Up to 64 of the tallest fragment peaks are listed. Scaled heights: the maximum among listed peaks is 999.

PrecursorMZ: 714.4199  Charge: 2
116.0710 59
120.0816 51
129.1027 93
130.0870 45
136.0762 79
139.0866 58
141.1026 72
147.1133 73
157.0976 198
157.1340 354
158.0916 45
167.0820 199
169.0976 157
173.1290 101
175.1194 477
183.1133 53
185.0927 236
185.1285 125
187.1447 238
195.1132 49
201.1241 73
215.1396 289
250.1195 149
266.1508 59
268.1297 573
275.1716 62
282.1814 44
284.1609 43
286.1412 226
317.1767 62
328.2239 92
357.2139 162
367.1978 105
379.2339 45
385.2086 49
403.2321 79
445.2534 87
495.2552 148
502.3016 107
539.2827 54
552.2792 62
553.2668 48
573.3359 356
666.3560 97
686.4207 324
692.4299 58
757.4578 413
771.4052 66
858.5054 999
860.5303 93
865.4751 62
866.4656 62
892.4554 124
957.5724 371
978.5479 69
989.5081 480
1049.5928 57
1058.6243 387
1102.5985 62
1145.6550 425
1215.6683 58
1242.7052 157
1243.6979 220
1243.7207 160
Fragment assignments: 147.1133 -> y1 +K, 275.1716 -> y3 +GA, 552.2792 -> y5 +YN, 865.4751 -> y8 +SII, 978.5479 -> y9 +L, 1049.5928 -> y10 +A, 1243.6979 -> y12 +PP, 185.1285 -> b2 +IA, 282.1814 -> b3 +P, 379.2339 -> b4 +P, 129.1027 -> y1-H2O, 130.0870 -> y1-NH3, 201.1241 -> y2-NH3, 157.1340 -> a2, 136.0762 -> imm(Y)
Sequences that fit:
- IAPPALSIIYNGAK | fairly high, 90%
Calculated mass: 1426.8184 Da
Mass error: +4.8 ppm
Explained intensity: 14%
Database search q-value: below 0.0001
Protein: Protein-export membrane protein SecF (secF, A0A0B7GZZ2)
Measured neutral mass: 1426.825 Da
Order not fixed by the main ion series: I1-A2, S7-I9, Y10-N11, G12-A13
Probable co-eluting peptide: ALPSTVTAIAVLDR (2+, m/z 713.92): 175.1194 -> y1, 403.2321 -> y3, 502.3016 -> y4, 573.3359 -> y5, 686.4207 -> y6, 757.4578 -> y7, 858.5054 -> y8, 957.5724 -> y9, 1058.6243 -> y10, 1145.6550 -> y11, 1242.7052 -> y12

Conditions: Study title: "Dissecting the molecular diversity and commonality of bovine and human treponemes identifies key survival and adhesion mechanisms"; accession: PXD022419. Digestion was done with trypsin. The mass spectrometer used for acquisition was Q Exactive.